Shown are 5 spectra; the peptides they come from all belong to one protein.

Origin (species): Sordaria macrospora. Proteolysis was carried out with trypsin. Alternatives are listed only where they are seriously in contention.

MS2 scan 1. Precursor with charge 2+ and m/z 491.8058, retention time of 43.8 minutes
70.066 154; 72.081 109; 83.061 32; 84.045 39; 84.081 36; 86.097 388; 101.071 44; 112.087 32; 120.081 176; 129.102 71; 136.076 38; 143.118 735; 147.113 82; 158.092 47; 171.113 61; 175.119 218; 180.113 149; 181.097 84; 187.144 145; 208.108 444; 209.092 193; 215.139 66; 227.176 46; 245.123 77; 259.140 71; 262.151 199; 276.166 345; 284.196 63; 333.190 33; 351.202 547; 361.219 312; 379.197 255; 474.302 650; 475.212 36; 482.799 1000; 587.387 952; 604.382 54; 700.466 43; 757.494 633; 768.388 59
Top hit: QPGILLVSR
Confidence: very strong, 99%
Assignments: 70.066 [imm. P] | 72.081 [imm. V] | 84.045 [imm. Q-NH3] | 86.097 [imm. L/I] | 101.071 [a1] | 112.087 [imm. R-NH3] | 143.118 [GI-CO internal] | 158.092 [y1-NH3] | 171.113 [GI internal] | 175.119 [y1] | 208.108 [b2-H2O] | 209.092 [b2-NH3] | 227.176 [IL internal] | 245.123 [y2-NH3] | 262.151 [y2] | 284.196 [GIL internal] | 361.219 [y3] | 379.197 [b4-NH3] | 474.302 [y4] | 482.799 [precursor-H2O++] | 587.387 [y5] | 604.382 [b6-H2O] | 700.466 [y6] | 757.494 [y7]

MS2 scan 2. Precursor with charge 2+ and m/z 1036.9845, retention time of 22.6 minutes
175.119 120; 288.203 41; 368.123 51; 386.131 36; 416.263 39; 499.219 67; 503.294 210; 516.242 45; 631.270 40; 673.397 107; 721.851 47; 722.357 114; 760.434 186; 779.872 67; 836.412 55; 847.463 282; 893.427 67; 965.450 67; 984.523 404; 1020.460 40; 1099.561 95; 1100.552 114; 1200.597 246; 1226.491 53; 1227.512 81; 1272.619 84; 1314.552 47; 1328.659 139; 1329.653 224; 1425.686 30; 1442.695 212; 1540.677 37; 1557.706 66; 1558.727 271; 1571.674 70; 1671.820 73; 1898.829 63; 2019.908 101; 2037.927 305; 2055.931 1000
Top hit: GSGSNLDNGATDHSSGISQIR
Confidence: very strong, 99%
Assignments: 175.119 [y1] | 288.203 [y2] | 386.131 [b5-NH3] | 416.263 [y3] | 499.219 [b6-NH3] | 503.294 [y4] | 516.242 [b6] | 631.270 [b7] | 673.397 [y6] | 721.851 [y14++] | 760.434 [y7] | 847.463 [y8] | 984.523 [y9] | 1099.561 [y10] | 1200.597 [y11] | 1226.491 [b13] | 1328.659 [y13] | 1329.653 [y13 13C] | 1425.686 [y14-NH3] | 1442.695 [y14] | 1540.677 [y15-NH3] | 1557.706 [y15] | 1898.829 [b20]

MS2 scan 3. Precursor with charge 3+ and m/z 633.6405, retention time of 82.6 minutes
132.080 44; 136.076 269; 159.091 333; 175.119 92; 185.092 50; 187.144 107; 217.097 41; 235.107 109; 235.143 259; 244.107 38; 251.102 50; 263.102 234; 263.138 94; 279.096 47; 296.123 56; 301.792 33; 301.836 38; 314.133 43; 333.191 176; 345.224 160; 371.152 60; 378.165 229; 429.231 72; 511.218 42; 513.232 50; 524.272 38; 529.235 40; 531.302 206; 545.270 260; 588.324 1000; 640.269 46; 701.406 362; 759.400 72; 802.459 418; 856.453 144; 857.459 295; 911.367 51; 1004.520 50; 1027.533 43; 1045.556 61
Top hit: VYDYPSEGWTIGWGLR
Confidence: very strong, 99%
Assignments: 136.076 [imm. Y] | 159.091 [imm. W] | 175.119 [y1] | 185.092 [PS internal] | 235.143 [a2] | 244.107 [GW internal] | 251.102 [YD-CO internal] | 263.138 [b2] | 279.096 [YD internal] | 296.123 [PSE-H2O internal] | 314.133 [PSE internal] | 345.224 [y3] | 378.165 [b3] | 531.302 [y4] | 588.324 [y5] | 701.406 [y6] | 802.459 [y7] | 911.367 [b8] | 1045.556 [y9]

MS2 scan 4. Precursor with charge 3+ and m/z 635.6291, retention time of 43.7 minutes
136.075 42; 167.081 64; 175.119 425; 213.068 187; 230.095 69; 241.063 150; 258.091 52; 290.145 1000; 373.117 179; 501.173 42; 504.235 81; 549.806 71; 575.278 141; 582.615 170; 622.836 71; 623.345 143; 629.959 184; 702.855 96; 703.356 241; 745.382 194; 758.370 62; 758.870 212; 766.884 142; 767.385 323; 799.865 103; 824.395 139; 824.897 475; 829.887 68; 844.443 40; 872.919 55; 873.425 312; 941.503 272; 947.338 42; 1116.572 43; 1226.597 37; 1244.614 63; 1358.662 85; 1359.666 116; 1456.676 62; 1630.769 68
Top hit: C[Carbamidomethyl]PDQC[Carbamidomethyl]FRPVGLAVDDR
Confidence: very strong, 99%
Assignments: 175.119 [y1] | 230.095 [a2] | 258.091 [b2] | 290.145 [y2] | 373.117 [b3] | 501.173 [b4] | 504.235 [y4] | 575.278 [y5] | 622.836 [y11++] | 629.959 [precursor-NH3+++] | 702.855 [y12++] | 745.382 [y7] | 758.370 [y13-NH3++] | 766.884 [y13++] | 799.865 [b14-NH3++] | 824.395 [y14++] | 844.443 [y8] | 872.919 [y15++] | 941.503 [y9] | 947.338 [b7-NH3] | 1630.769 [y14-NH3]

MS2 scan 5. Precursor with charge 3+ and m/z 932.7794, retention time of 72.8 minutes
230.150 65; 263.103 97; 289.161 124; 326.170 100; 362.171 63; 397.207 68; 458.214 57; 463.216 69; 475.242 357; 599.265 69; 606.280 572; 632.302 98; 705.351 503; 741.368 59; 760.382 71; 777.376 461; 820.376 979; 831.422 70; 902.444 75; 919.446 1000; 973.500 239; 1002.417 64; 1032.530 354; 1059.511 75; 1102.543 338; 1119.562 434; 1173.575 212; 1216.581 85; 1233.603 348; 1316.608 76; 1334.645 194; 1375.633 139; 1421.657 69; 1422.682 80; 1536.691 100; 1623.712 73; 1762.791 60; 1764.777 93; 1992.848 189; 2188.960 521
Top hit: FDVTKGEPVEASDSTNSLVDVMWNR
Confidence: very strong, 99%
Assignments: 230.150 [TK internal] | 263.103 [b2] | 289.161 [y2] | 326.170 [EPV internal] | 362.171 [b3] | 397.207 [PVEA internal] | 458.214 [y3-NH3] | 463.216 [b4] | 475.242 [y3] | 599.265 [PVEASD internal] | 606.280 [y4] | 705.351 [y5] | 777.376 [b7] | 820.376 [y6] | 919.446 [y7] | 973.500 [b9] | 1032.530 [y8] | 1102.543 [b10] | 1119.562 [y9] | 1173.575 [b11] | 1216.581 [y10-NH3] | 1233.603 [y10] | 1316.608 [y24-NH3++] | 1334.645 [y11] | 1375.633 [b13] | 1536.691 [y13] | 1764.777 [b17] | 2188.960 [y20-NH3]

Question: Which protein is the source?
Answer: Pyrroloquinoline quinone-dependent pyranose dehydrogenase beta-propeller domain-containing protein (SMACR_00649, A0A8S8ZSQ1).

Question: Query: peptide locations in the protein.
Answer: QPGILLVSR (164-172), GSGSNLDNGATDHSSGISQIR (173-193), VYDYPSEGWTIGWGLR (212-227), FDVTKGEPVEASDSTNSLVDVMWNR (414-438), CPDQCFRPVGLAVDDR (443-458).

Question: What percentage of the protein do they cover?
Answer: 16% (87 of 544 residues).